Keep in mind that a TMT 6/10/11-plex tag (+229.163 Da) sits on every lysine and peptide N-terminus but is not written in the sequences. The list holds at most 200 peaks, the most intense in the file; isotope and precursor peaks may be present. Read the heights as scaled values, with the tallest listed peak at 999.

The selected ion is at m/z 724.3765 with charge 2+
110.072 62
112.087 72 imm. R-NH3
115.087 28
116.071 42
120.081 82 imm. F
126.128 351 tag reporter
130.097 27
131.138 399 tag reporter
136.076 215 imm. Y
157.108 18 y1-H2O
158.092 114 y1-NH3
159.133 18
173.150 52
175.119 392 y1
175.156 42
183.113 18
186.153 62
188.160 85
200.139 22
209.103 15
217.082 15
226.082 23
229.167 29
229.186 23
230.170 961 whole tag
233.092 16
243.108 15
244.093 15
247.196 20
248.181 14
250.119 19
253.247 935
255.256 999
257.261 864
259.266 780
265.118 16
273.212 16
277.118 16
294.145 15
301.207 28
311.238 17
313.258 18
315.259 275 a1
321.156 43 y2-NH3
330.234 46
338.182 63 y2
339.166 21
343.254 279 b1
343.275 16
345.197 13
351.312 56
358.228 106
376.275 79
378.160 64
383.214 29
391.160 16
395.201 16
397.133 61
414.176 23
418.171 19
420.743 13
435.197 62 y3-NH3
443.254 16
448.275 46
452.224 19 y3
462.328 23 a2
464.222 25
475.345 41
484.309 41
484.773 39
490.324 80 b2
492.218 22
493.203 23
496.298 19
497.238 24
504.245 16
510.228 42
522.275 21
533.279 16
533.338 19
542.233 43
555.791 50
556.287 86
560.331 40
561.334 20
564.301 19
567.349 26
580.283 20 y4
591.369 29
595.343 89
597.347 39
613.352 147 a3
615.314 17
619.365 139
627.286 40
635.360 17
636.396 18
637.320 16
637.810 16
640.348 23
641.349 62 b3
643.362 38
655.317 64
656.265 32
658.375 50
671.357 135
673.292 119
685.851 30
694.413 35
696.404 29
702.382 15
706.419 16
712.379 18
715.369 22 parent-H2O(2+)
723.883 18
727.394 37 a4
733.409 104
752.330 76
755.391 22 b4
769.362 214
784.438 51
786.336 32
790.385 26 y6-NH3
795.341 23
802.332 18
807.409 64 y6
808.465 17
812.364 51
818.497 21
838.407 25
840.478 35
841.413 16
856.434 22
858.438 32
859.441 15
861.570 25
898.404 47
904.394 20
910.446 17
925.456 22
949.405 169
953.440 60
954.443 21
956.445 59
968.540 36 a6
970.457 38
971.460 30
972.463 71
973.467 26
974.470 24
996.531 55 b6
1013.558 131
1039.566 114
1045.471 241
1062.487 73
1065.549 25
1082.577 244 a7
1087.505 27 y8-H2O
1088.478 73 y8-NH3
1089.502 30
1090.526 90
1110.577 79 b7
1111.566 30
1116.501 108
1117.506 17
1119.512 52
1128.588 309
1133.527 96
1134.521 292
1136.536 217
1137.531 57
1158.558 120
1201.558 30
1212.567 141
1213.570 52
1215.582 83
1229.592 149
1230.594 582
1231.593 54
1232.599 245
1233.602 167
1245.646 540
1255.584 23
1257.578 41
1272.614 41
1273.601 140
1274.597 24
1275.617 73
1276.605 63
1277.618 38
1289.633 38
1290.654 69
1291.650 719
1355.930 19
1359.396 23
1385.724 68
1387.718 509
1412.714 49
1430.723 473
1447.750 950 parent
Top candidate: IFENLQNYR and a sodium ion in place of a proton (+21.982 Da), position not fixed by the fragments
Chance of being right: 0.20
Next best: LFENLQNYR, carrying a sodium ion in place of a proton (+21.982 Da) at an undetermined site 0.20
Neutral mass: 1446.738 Da

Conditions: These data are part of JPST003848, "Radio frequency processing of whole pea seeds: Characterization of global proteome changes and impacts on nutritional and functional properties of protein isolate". The sample originates from Lathyrus oleraceus subsp. oleraceus. The sample: material: seed protein isolate. The digesting enzyme was trypsin. Data acquired on Q Exactive.